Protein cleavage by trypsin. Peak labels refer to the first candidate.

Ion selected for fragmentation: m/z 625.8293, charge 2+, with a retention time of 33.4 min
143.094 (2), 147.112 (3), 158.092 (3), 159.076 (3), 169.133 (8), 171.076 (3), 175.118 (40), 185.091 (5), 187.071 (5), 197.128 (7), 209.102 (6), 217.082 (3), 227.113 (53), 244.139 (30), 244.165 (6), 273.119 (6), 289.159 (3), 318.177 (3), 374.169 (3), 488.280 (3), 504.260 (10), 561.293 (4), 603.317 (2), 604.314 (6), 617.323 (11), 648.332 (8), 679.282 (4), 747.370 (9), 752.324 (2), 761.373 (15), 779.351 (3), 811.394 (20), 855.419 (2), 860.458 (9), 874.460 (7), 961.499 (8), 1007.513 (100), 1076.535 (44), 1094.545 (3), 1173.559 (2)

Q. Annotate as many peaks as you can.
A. y9 at 1007.513 | b2-NH3 at 227.113 | b10 at 1076.535 | y1 at 175.118 | b2 at 244.139 | y7 at 811.394 | precursor-NH3++ at 617.323 | y9++ at 504.260 | b8 at 860.458 | b7 at 747.370 | internal PV-CO at 169.133 | b9 at 961.499 | y6 at 648.332 | internal PV at 197.128 | y2-NH3 at 273.119 | y5 at 561.293 | internal TD at 217.082 | y1-NH3 at 158.092 | y3-NH3 at 374.169 | b5 at 603.317

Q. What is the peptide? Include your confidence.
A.
#1 SRPVYSGLTDR, probability 99%

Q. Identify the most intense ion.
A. The peak at m/z 1007.513 belongs to y9, i.e. the last 9 residues (PVYSGLTDR), charge 1+.